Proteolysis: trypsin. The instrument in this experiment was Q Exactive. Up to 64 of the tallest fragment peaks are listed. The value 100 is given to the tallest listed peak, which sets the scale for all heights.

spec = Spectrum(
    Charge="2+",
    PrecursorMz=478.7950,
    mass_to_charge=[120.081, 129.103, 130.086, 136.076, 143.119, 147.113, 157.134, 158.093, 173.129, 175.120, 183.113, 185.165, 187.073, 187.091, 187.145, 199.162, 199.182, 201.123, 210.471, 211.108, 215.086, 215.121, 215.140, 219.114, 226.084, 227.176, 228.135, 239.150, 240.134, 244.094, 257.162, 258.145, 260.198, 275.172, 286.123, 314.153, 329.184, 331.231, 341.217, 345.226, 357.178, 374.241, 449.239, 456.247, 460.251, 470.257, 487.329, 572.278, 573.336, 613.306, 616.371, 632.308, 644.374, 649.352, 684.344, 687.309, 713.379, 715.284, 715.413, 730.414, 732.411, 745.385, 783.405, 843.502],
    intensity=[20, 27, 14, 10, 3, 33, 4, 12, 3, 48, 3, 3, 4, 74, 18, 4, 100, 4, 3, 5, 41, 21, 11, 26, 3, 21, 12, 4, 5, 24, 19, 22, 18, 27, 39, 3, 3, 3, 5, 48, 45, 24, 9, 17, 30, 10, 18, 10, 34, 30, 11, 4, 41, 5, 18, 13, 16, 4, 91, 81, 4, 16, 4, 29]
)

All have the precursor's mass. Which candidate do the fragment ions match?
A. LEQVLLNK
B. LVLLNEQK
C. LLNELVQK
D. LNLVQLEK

Choice C, LLNELVQK. Ion matches (b and y): 5 for A, 3 for B, 10 for C and 5 for D.

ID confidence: 99%
Annotated peaks: 129.103: y1-H2O, 130.086: y1-NH3, 147.113: y1, 199.182: a2, 227.176: b2, 257.162: y2-H2O, 258.145: y2-NH3, 275.172: y2, 341.217: b3, 357.178: int. LNE, 374.241: y3, 456.247: int. NELV, 470.257: b4, 487.329: y4, 616.371: y5, 713.379: y6-NH3, 730.414: y6, 843.502: y7